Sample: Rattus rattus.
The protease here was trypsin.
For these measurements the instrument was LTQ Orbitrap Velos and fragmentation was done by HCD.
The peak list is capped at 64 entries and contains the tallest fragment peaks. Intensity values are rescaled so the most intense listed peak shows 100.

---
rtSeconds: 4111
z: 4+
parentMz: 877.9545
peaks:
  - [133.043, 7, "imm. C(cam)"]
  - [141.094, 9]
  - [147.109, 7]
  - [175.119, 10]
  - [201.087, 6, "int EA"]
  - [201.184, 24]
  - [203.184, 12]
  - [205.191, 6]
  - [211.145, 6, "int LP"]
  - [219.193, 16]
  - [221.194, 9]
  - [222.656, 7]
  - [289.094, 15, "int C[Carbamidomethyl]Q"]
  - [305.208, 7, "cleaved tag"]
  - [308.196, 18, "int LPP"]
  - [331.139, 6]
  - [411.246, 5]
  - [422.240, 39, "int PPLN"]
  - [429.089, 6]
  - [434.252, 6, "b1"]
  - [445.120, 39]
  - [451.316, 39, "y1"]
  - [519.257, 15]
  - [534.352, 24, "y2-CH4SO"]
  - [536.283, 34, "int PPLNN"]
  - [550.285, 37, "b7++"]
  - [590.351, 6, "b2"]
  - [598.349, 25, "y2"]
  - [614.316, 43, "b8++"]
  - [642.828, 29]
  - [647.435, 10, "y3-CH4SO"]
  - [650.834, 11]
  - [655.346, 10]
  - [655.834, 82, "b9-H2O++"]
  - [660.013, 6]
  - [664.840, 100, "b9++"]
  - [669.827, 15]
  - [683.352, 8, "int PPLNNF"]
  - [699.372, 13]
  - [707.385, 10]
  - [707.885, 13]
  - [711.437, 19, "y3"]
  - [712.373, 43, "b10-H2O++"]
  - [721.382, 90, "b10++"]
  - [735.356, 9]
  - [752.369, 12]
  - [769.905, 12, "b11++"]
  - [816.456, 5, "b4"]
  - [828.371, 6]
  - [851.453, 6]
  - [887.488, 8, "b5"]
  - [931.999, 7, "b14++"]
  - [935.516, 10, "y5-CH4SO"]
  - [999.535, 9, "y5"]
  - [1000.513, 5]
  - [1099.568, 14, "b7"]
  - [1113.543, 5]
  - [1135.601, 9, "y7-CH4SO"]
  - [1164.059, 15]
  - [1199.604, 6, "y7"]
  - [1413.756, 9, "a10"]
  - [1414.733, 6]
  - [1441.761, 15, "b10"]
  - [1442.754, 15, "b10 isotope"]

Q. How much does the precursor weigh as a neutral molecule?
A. The neutral mass is 3507.789 Da, from (m/z − 1.00728) × 4.

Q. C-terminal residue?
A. Residue: lysine (K).

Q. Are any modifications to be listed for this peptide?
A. Yes. Reportable: an iTRAQ 8-plex tag on the N-terminus, carbamidomethylation on C21, oxidation on M24 and an iTRAQ 8-plex tag on K25.

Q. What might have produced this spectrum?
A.
1) [iTRAQ8plex]-ERPEAPDQTLPPLNNFSVAEC[Carbamidomethyl]QLM[Oxidation]K[iTRAQ8plex], 0.99